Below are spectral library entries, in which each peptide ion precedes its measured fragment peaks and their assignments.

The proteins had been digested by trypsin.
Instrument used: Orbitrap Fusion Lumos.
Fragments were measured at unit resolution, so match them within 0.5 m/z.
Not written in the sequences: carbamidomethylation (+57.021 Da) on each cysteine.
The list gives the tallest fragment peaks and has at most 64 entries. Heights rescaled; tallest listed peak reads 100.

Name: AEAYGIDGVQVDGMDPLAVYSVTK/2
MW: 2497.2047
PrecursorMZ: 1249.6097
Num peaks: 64
201.5 7
248.6 7
272.5 15 b3
329.5 5
381.5 6
400.4 5
403.4 7
407.5 5 a4
414.5 6
434.5 17 y4
442.5 6
449.4 11
464.4 6 a5
492.4 12 b5
496.5 6
516.4 6
520.4 6
544.4 6
546.4 6
560.5 8
577.5 13 a6
597.5 38 y5
605.4 10 b6
613.4 5
629.4 6
631.5 7
646.4 7
659.4 6
684.5 7
696.6 24 y6
700.4 9
702.5 5 b7-H2O
712.5 6
759.5 5 b8-H2O
763.4 6
767.6 22 y7
777.5 7 b8
799.5 14
802.5 5
831.5 6
848.5 6 a9
858.5 6 b9-H2O
876.5 9 b9
898.5 6
910.5 6
927.6 6
959.7 6 y9-H2O
962.5 5
977.7 100 y9
1004.6 6 b10
1026.6 6
1092.7 22 y10
1223.7 9 y11
1280.7 45 y12
1377.7 5 y13-H2O
1395.8 57 y13
1494.8 38 y14
1603.9 7
1605.8 32 y15-NH3
1622.8 37 y15
1721.9 8 y16
1778.9 22 y17
1876.0 5 y18-H2O
1894.0 26 y18
Probability correct: 99%

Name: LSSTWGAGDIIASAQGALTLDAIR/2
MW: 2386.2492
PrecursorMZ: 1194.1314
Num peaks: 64
175.1 5 y1
359.2 14 y3
371.2 5 b4-H2O
471.3 5
474.3 9 y4
485.4 6
487.4 7
547.3 8 a5
554.4 7
557.3 8 b5-H2O
572.3 7
583.4 5
587.4 11 y5
588.3 6
595.3 6
615.4 6 b6-NH3
671.1 7
685.5 6 b7-H2O
688.4 18 y6
742.4 6 b8-H2O
752.3 5
801.5 11 y7
813.4 5
830.4 5
839.5 6
857.3 5 b9-H2O
872.5 8 y8
875.5 13 b9
929.6 32 y9
952.6 7
960.5 5 a10
970.5 9 b10-H2O
974.6 5
988.5 6 b10
1020.7 5
1031.6 6
1038.7 5
1040.6 9 y10-NH3
1057.7 25 y10
1085.5 6
1101.9 6
1128.7 32 y11
1130.6 6
1136.7 9
1154.7 7 b12-H2O
1185.7 6
1215.7 63 y12
1268.7 10 y13-H2O
1286.8 100 y13
1350.7 14
1365.9 6
1381.9 6 y14-H2O
1399.9 74 y14
1407.8 7
1449.8 16
1480.8 6
1513.0 32 y15
1548.8 9
1628.0 18 y16
1662.0 5
1685.0 79 y17
1756.1 21 y18
1784.9 13
1813.0 61 y19
Probability correct: 99%

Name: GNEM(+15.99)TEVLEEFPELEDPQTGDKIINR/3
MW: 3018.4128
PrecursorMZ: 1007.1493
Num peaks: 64
227.3 5
402.4 6 y3
469.3 5
471.3 5
514.4 5
571.5 21 y10^2+
572.2 7
584.4 19
643.5 16 y5
660.3 5 b6-H2O
678.4 5 b6
731.5 9
742.5 5
749.9 8 y13^2+
759.4 6 b7-H2O
815.6 10 y7
845.6 6
854.6 8
863.1 25 y15^2+
863.8 35
868.7 15
916.6 11 y8
936.8 27 y16^2+
957.6 5
974.8 6
980.4 13
981.1 15
991.6 9
1001.4 16
1043.7 6 b18-H2O^2+
1048.1 31
1056.8 8 y18-H2O^2+
1059.6 5
1065.8 20 y18^2+
1103.7 5
1108.8 9
1113.5 7
1122.4 36 y19^2+ or b20-H2O^2+
1131.6 13 b20^2+ or b10-NH3
1133.8 16
1141.8 100 y10
1152.8 6
1161.7 8
1171.9 16 y20^2+
1202.8 5
1227.8 5
1236.4 10 y21^2+
1242.7 8
1249.6 6
1256.7 21 y11
1258.7 5
1266.9 6
1271.7 6
1275.9 5
1287.0 10 y22^2+
1326.4 8
1357.8 6
1367.7 5 y12-H2O
1385.8 20 y12
1396.8 12
1498.9 11 y13
1627.9 6 y14
1724.9 39 y15
1872.0 5 y16
Probability correct: 99%

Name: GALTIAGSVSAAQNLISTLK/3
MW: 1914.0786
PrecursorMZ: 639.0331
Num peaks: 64
187.2 7
215.2 9
242.2 13 b3
297.2 10
325.3 30 b4-H2O
343.3 25 b4
356.3 9
361.3 9 y3
368.3 8
396.3 15
403.9 8
410.3 10
411.3 13
414.3 7
428.3 10 a5
438.3 27 b5-H2O
439.4 7 b5-H2O isotope
448.3 44 y4
449.5 10 y4 isotope
455.4 16
456.3 9
459.0 7 y8^2+
494.4 7 y9^2+
509.4 17 b6-H2O
511.4 7
526.4 12
527.4 8
540.3 9
561.4 47 y5
566.4 8 b7-H2O
621.4 8 b14^2+
622.3 10
626.4 10
653.4 10 b8-H2O
671.4 7 b8
674.5 27 y6
683.5 21
734.5 7 b16^2+
752.5 11 b9-H2O
754.5 17
770.5 10 b9
788.5 81 y7
821.4 8
839.5 11 b10-H2O
867.6 9
877.6 10
882.6 8
899.6 37 y8-NH3
910.5 10 b11-H2O
916.6 63 y8
927.6 7
938.6 8
970.6 14 y9-NH3
981.5 9
987.6 80 y9
999.6 7 b12
1041.6 8 y10-NH3
1049.6 8
1058.7 48 y10
1128.6 20 y11-NH3
1145.7 100 y11
1244.7 11 y12
1388.8 13 y14
1459.8 10 y15
Probability correct: 99%

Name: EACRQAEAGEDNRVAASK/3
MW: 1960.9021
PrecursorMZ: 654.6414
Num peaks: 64
373.4 28 y7^2+ or y11^3+
487.5 14 b9^2+
492.9 11
510.4 12
514.9 14
524.0 19 y10^2+
526.3 24
532.9 28
536.7 12
538.4 15
541.2 17
544.9 12
550.8 18
552.7 20
554.8 22
559.0 24
563.4 18
566.5 14
575.0 85
577.6 14
579.7 39
580.9 13
582.0 16
584.8 23
588.9 20
590.1 14
592.4 25
597.5 18
601.6 44
602.8 34
606.4 23
610.5 23
612.1 13
614.2 37
615.1 16
618.2 21
624.3 31
627.2 28 b5-H2O
628.3 34 b5-NH3
632.1 21
632.9 40
637.0 35
639.5 20
645.6 68 b5
649.2 100
723.4 13 y14^2+
744.5 15 b13^2+
779.7 12
817.6 12
829.6 53 b15^2+
836.3 23
845.4 33 b7
851.2 30
853.5 32
860.5 13 y8
865.1 81 b16^2+
885.9 14
894.3 22
899.6 32 b17-H2O^2+ or b8-NH3
903.8 20
908.7 98 b17^2+
917.1 26 y17^2+
1046.6 16 y10
1217.6 35 b11
Probability correct: 99%

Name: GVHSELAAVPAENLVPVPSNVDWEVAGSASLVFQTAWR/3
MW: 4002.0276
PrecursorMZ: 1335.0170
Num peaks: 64
298.1 4
412.3 11
432.4 4 y3
497.3 5
510.3 5 b5
513.4 9
525.3 8
594.4 5
623.4 8 b6
624.3 12
638.4 6 b13^2+
661.4 6 y5
665.4 4
681.4 5
694.5 24 b7
695.3 7 b7 isotope
699.4 5
709.4 7
765.4 38 b8
766.6 4 b8 isotope
793.4 5
808.4 19 y6
811.5 4 y15^2+
820.6 7
828.4 9
836.5 7 a9
846.5 6 b9-H2O
864.5 100 b9
907.5 17 y7
927.5 12
961.5 5 b10
991.5 4 b20^2+
998.5 8
1020.6 9 y8
1024.6 5
1032.5 5 b11
1081.6 4
1095.7 4
1107.6 19 y9
1108.6 6 y9 isotope
1123.7 7
1151.4 4
1160.6 18 y21^2+ or y10-H2O
1178.6 14 y10
1195.6 9
1258.9 11 y23^2+
1265.7 17 y11
1275.9 8 b13
1304.6 5 y12-H2O
1308.6 5
1322.7 56 y12
1375.9 5
1388.8 15 b14
1393.8 48 y13
1460.0 4
1487.8 47 b15
1492.9 32 y14
1552.8 14
1621.9 19 y15
1683.9 18 b17
1808.0 17 y16
1869.9 7
1923.0 17 y17
1970.1 5
Probability correct: 99%